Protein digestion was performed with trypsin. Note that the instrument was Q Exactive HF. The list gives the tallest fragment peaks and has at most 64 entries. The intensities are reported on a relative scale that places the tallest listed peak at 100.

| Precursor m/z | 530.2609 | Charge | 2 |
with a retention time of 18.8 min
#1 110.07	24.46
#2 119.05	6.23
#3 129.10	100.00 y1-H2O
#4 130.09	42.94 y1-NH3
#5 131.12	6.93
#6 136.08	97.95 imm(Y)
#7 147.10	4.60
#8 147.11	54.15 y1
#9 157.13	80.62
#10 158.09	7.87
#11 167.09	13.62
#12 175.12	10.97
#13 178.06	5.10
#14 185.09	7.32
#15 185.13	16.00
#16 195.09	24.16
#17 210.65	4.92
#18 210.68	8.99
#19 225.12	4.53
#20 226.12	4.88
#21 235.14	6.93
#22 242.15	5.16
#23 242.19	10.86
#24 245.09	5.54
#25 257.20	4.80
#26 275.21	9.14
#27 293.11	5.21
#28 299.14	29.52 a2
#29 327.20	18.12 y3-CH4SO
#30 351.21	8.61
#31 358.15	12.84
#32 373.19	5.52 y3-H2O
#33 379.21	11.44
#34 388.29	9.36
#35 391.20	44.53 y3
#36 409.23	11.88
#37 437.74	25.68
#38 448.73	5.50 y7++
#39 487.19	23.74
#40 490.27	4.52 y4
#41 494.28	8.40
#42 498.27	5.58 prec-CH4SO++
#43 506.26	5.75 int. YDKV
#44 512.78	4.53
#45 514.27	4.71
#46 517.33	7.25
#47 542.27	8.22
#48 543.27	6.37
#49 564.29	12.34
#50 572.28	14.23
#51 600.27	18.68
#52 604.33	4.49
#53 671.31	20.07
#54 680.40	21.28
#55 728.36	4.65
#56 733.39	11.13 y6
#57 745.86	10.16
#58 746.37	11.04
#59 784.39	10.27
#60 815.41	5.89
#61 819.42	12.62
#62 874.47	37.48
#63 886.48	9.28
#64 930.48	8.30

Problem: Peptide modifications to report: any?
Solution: Yes, specifically oxidation on M7.

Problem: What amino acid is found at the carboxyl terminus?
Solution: Lysine, i.e. K.

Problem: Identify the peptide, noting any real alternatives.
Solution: YYDKVPM[Oxidation]K 99%
Looks chimeric with: AIGHYELKK (2+, m/z 529.80): 185.13 [b2]; 242.15 [b3]; 275.21 [y2]; 379.21 [b4]; 388.29 [y3]; 517.33 [y4]; 542.27 [b5]; 671.31 [b6]; 680.40 [y5]; 874.47 [y7]